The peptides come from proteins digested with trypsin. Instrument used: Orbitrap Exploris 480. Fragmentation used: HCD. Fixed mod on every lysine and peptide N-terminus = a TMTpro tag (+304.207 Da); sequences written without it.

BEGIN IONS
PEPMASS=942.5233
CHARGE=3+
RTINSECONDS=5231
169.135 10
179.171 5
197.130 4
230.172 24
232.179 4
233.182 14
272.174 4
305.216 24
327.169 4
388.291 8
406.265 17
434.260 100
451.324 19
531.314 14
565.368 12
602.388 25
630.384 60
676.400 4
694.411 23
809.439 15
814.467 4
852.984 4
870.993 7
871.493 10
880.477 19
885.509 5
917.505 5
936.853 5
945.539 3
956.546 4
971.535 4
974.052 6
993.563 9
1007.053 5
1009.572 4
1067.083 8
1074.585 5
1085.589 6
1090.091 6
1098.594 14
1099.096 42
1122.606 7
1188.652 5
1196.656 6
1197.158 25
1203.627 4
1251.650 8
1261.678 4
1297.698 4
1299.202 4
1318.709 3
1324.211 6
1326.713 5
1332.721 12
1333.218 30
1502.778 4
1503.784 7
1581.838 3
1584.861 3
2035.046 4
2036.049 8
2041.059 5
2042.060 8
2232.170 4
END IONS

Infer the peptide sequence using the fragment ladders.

For precursor m/z 942.5233 and charge 3+: neutral mass 2824.548 Da.

The y-ion series, read from the C-terminus, with a start of 19.018 (water plus a proton):
y1 451.324: +432.306 = K(+304.21)
y2 565.368: +114.044 = N
y3 694.411: +129.043 = E
y4 809.439: +115.028 = D
y5 880.477: +71.038 = A
y6 993.563: +113.086 = L/I
y7 1122.606: +129.043 = E
y8 1251.650: +129.044 = E
Subtract the last y ion from the whole peptide (MH+): 1573.91 = a stretch that the mass alone does not identify

The b series goes from the N-terminus, and its starting value is a proton (1.007):
b1 434.260: +433.253 = E with the terminal +304.21
b2 531.314: +97.054 = P
b3 630.384: +99.070 = V
b5 814.467: +184.083 = maybe P + S; order not shown
b6 885.509: +71.042 = A
b7 956.546: +71.037 = A
b8 1085.589: +129.043 = E

The complement of y 1251.650 lies 489.32 from b 1085.589: maybe G + K(+304.21); order not shown

These singly charged ions give only part of the sequence: EPV[gap 184.083]AAE[gap 489.32]EELADENK. Read L as L or I.

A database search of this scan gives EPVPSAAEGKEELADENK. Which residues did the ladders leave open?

Gap 184.083 -> PS (184.085)
Gap 489.32 -> GK[+304.2071] (489.324)
Total: 2824.528 Da calculated, 2824.548 Da from the precursor.

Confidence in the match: 99%
Labelled peaks: 451.32 is y1, 565.37 is y2, 694.41 is y3, 809.44 is y4, 880.48 is y5, 993.56 is y6, 1122.61 is y7, 1251.65 is y8, 870.99 is y10 2+, 1098.59 is y15 2+, 1196.66 is y17 2+, 434.26 is b1, 531.31 is b2, 630.38 is b3, 814.47 is b5, 885.51 is b6, 956.55 is b7, 1085.59 is b8, 676.40 is y3-H2O, 1090.09 is y15-NH3 2+, 406.27 is a1, 602.39 is a3, 936.85 is precursor-NH3 3+, 169.14 is internal PV-CO, 197.13 is internal PV, 327.17 is internal PSAA, 305.22 is cleaved tag, 871.49 is y10 2+ M+1